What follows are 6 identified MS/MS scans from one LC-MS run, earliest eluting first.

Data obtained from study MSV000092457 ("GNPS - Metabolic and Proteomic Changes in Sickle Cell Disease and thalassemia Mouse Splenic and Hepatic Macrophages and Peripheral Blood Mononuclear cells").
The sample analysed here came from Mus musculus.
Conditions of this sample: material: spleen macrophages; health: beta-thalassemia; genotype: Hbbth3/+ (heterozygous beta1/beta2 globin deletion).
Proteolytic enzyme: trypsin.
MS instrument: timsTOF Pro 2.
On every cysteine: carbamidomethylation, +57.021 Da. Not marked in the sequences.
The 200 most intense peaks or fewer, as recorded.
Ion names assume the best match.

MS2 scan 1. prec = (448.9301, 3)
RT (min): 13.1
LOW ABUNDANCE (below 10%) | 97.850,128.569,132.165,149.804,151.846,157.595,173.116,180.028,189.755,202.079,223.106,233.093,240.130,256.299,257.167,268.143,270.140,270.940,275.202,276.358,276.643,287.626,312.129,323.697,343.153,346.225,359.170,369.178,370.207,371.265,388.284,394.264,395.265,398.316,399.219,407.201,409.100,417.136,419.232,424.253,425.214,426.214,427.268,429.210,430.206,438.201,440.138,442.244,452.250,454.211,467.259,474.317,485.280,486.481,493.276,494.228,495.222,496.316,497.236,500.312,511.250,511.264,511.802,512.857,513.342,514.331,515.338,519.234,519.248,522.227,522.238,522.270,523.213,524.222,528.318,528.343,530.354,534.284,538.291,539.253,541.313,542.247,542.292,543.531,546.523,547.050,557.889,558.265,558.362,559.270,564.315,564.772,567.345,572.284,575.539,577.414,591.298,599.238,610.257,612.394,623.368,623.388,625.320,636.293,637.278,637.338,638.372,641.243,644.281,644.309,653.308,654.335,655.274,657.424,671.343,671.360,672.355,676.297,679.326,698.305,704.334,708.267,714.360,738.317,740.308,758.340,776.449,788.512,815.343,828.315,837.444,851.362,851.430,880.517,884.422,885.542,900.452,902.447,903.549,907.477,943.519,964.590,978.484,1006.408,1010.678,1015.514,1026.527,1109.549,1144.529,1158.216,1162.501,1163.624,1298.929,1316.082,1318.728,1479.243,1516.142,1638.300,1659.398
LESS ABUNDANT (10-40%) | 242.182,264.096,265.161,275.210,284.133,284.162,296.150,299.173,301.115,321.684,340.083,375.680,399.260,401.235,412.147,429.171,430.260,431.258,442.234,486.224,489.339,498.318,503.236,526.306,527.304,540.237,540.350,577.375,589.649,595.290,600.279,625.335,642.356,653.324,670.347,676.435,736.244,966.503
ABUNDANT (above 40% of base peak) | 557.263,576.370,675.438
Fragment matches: b2-17 (240.130), y2 (275.210), int. AND (301.115), y3-17 (371.265), y3 (388.284), b4-17 (425.214), int. QAND (429.171), b4 (442.244), y4 (489.339), b5-18 (539.253), b5-17 (540.237), b5 (557.263), b5 13C (558.265), y5-18 (558.362), b5 13C2 (559.270), y5 (576.370), y5 13C (577.375), a6 (642.356), b6-17 (653.324), y6-18 (657.424), b6 (670.347), y6 (675.438), y6 13C (676.435), y7 (788.512), y8-18 (885.542), y8 (903.549)
Match: KQANDLVSTLKK
Est. probability: 99%
Other candidates: none close
Matched intensity: 32%

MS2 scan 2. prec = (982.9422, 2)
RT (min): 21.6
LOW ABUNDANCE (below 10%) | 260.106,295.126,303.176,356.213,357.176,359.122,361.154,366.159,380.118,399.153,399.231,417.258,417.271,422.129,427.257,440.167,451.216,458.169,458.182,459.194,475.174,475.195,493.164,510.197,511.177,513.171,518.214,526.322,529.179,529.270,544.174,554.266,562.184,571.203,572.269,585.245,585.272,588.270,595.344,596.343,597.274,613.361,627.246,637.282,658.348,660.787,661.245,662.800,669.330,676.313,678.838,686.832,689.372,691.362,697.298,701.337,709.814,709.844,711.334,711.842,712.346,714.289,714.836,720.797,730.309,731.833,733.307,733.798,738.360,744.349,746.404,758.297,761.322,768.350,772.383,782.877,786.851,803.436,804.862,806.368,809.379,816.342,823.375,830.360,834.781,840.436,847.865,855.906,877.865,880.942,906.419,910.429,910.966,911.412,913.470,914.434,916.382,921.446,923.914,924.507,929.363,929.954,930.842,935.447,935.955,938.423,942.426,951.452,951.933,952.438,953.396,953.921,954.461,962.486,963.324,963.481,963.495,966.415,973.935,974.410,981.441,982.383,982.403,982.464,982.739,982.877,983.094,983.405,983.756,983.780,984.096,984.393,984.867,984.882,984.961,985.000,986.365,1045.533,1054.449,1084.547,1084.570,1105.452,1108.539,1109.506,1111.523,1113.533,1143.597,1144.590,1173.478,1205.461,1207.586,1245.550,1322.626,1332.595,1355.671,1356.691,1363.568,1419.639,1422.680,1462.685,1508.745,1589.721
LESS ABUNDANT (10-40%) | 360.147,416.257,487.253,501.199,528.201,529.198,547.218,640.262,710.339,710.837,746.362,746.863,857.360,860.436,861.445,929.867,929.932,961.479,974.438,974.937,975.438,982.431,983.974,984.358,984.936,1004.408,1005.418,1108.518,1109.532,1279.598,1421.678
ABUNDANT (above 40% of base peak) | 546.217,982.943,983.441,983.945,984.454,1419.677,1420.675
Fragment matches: y2 (303.176), b4 (360.147), b4 13C (361.154), y3-17 (399.231), y3 (416.257), y3 13C (417.258), b5 (475.174), b6-18 (528.201), b6-17 (529.179), b6 (546.217), b6 13C (547.218), y5 (689.372), y12-18^2 (701.337), y12^2 (710.339), b8 (758.297), b9 (857.360), y7 (860.436), y7 13C (861.445), y8 (961.479), y8 13C (962.486), y8 13C2 (963.495), precursor-18^2 (973.935), precursor-17^2 (974.438), precursor-17^2 13C (974.937), precursor-17^2 13C2 (975.438), precursor^2 (982.943), precursor^2 13C (983.441), precursor^2 13C2 (983.945), b10-18 (986.365), b10 (1004.408), b10 13C (1005.418), b11 (1105.452), y9 (1108.518), y10 (1207.586), y11 (1322.626), y12-64 (1355.671), y12 (1419.677), y12 13C (1420.675), y12 13C2 (1421.678), y12 13C3 (1422.680)
Match: GSNTDAPDVM(+15.99)TGNCLLQR
Est. probability: 99%
Other candidates: none close
Matched intensity: 42%

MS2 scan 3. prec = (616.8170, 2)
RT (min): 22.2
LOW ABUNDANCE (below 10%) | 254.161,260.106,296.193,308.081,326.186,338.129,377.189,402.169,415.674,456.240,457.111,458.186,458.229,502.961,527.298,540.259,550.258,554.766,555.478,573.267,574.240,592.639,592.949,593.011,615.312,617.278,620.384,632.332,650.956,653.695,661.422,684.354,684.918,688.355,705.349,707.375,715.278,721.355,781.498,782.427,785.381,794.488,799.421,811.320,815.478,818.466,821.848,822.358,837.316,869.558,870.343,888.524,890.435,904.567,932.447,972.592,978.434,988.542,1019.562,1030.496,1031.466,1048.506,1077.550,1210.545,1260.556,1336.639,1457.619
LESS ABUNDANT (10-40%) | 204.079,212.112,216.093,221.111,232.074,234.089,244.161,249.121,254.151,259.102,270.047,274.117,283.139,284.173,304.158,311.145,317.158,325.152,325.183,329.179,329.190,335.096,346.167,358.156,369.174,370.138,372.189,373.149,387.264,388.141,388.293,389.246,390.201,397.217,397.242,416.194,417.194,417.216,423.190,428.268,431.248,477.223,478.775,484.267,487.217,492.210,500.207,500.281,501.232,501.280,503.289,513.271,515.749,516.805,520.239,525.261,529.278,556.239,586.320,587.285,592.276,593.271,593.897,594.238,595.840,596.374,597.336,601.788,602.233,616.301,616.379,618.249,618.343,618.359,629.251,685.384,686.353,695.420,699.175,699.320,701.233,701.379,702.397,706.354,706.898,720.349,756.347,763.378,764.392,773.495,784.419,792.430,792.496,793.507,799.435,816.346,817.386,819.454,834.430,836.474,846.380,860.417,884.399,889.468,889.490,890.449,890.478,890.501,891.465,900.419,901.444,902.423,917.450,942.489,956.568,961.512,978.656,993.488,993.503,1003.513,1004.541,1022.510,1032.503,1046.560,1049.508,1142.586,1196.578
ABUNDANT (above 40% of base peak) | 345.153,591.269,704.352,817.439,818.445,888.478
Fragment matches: int. NSG (259.102), int. NSG 13C (260.106), a3 (317.158), b3 (345.153), y4-18 (372.189), int. NSGE (388.141), y4 (390.201), b4 (416.194), b4 13C (417.194), y5 (477.223), a5 (501.280), y10-18^2 (515.749), b5 (529.278), y6-18 (573.267), y6-17 (574.240), y6 (591.269), y6 13C (592.276), y7-18 (686.353), y7 (704.352), y7 13C (705.349), y8-18 (799.435), y8 (817.439), y8 13C (818.445), y8 13C2 (819.454), y9 (888.478), y10-18 (1030.496), y10-17 (1031.466), y10 (1048.506)
Match: ALCALINSGEGK
Est. probability: 90%
Other candidates: none close
Matched intensity: 29%

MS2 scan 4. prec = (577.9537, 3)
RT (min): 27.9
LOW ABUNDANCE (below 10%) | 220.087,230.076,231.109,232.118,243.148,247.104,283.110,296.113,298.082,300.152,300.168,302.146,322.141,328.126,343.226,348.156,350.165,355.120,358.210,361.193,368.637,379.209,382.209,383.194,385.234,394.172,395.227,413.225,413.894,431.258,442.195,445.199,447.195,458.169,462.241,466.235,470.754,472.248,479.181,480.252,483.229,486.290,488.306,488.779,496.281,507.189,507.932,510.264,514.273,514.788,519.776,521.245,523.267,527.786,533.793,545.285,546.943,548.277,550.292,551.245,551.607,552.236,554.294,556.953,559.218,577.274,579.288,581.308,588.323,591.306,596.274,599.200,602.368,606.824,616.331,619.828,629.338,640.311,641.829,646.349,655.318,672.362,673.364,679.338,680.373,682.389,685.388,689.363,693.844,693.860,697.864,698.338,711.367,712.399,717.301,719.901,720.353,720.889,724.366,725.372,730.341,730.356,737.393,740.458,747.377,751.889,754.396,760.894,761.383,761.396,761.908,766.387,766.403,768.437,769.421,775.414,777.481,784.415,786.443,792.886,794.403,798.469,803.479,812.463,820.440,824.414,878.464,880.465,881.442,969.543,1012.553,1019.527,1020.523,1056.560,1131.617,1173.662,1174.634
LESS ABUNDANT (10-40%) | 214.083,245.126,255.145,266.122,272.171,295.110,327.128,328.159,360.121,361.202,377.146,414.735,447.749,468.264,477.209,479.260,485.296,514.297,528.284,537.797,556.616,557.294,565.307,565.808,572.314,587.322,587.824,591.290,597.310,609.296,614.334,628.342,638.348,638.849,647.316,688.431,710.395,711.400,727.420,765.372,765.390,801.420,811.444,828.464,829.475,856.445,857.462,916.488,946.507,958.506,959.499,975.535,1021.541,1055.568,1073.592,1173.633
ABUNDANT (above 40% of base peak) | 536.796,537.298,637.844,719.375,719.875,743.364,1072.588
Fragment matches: y4^2 (243.148), y2-17 (255.145), y2 (272.171), b2 (295.110), int. TTP (300.152), b3-64 (394.172), y7^2 (414.735), b3 (458.169), y4-17 (468.264), y8-18^2 (479.260), y4 (485.296), y9-18^2 (527.786), y9-17^2 (528.284), y9^2 (536.796), y9^2 13C (537.298), y9^2 13C2 (537.797), b4 (559.218), y10^2 (587.322), y10^2 13C (587.824), y10^2 13C2 (588.323), y5-17 (597.310), y5 (614.334), y11^2 (637.844), y11^2 13C (638.348), y11^2 13C2 (638.849), y6-17 (710.395), y6-17 13C (711.400), y6-17 13C2 (712.399), y12^2 (719.375), y12^2 13C (719.875), y6 (727.420), y13-64^2 (760.894), y13-64^2 13C (761.396), y13^2 (792.886), y7-17 (811.444), y7 (828.464), y8-17 (958.506), y8 (975.535), y9-17 (1055.568), y9 (1072.588), y9 13C (1073.592), y10 (1173.633), y10 13C (1174.634)
Match: FM(+15.99)YTTPFTLEGRPR
Est. probability: 99%
Other candidates: none close
Matched intensity: 43%

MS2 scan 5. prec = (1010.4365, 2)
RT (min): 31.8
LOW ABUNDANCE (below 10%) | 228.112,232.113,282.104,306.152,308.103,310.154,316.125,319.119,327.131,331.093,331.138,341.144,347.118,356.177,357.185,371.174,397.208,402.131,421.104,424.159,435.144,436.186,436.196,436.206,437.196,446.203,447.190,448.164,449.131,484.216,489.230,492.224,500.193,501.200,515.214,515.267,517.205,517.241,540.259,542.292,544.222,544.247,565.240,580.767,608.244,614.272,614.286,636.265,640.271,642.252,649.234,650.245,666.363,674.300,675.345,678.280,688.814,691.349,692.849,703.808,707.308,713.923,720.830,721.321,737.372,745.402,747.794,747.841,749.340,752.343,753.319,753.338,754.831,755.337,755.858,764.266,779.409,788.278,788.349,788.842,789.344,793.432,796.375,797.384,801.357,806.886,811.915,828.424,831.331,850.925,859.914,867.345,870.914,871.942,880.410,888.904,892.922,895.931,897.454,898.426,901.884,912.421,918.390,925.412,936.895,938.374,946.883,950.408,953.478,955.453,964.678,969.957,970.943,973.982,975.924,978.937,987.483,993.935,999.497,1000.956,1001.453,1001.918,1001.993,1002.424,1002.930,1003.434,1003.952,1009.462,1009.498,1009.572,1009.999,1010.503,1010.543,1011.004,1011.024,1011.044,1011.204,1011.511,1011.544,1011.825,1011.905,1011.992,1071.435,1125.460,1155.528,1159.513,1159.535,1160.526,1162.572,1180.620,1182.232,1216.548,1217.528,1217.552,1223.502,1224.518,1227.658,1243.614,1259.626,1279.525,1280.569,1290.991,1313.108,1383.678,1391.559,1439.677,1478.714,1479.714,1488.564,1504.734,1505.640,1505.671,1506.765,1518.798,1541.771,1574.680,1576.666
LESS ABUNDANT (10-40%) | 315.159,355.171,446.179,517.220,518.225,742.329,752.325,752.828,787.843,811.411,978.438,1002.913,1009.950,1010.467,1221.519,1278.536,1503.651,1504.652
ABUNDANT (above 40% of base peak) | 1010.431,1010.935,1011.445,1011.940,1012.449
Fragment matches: a2 (319.119), b2 (347.118), y3 (436.196), y3 13C (437.196), b3 (446.179), a4 (489.230), b4 (517.220), b4 13C (518.225), y5-64 (544.247), y5 (608.244), b5 (614.272), y12^2 (703.808), y6 (707.308), b6 (742.329), y13^2 (752.325), y13^2 13C (752.828), y14^2 (787.843), y14^2 13C (788.349), y7 (867.345), y8 (938.374), precursor-64^2 (978.438), precursor-64^2 13C (978.937), precursor-17^2 (1001.918), precursor^2 (1010.431), y10 (1221.519), y11 (1278.536), y13 (1503.651), y13 13C (1504.652), y14 (1574.680)
Match: WCVAPQGPWACVGDM(+15.99)NR
Est. probability: 99%
Other candidates: none close
Matched intensity: 30%

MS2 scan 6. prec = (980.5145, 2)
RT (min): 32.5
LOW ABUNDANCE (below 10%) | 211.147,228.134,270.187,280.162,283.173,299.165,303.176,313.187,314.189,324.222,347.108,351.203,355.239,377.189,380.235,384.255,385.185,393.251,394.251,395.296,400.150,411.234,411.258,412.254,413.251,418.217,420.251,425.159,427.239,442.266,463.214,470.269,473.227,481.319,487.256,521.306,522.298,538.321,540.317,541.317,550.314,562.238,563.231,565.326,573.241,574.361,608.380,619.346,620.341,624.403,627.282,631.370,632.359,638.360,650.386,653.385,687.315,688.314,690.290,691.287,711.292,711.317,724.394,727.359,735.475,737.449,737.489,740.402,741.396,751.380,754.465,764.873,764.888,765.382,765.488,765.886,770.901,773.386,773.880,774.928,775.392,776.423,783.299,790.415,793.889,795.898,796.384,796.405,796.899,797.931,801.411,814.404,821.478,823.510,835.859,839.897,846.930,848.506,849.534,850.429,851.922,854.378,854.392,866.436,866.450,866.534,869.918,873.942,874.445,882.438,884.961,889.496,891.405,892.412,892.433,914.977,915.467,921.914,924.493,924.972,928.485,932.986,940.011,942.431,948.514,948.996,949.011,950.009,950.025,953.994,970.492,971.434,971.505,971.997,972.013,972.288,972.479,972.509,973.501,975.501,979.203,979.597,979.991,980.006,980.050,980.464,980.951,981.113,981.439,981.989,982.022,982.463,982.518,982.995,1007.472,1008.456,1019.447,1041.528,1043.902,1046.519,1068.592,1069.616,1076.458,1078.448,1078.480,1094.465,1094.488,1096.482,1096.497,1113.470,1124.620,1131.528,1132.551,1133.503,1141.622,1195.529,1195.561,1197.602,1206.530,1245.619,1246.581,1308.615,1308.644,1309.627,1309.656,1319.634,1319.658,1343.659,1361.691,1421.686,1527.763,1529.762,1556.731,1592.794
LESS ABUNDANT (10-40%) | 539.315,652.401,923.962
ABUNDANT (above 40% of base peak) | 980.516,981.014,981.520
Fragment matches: b2 (211.147), y2 (303.176), b3 (324.222), b4-18 (393.251), b4 (411.258), int. LSQL (442.266), b5-18 (521.306), b5-17 (522.298), b5 (539.315), b5 13C (540.317), a6 (624.403), b6 (652.401), a7 (737.489), b7 (765.488), y13^2 (775.392), b8-18 (848.506), y15-18^2 (866.450), b8 (866.534), y7 (892.433), y16-18^2 (914.977), y16-17^2 (915.467), y16^2 (923.962), precursor-64^2 (948.514), precursor-64^2 13C (949.011), precursor-18^2 (971.505), precursor-18^2 13C (972.013), precursor-18^2 13C2 (972.509), y8 (1007.472), b10 (1068.592), y9-18 (1076.458), y9 (1094.488), y10-64 (1131.528), y10 (1195.529), y11 (1308.615), y12 (1421.686)
Match: IPLSQLLTSDNM(+15.99)TINQR
Est. probability: 99%
Other candidates: none close
Matched intensity: 17%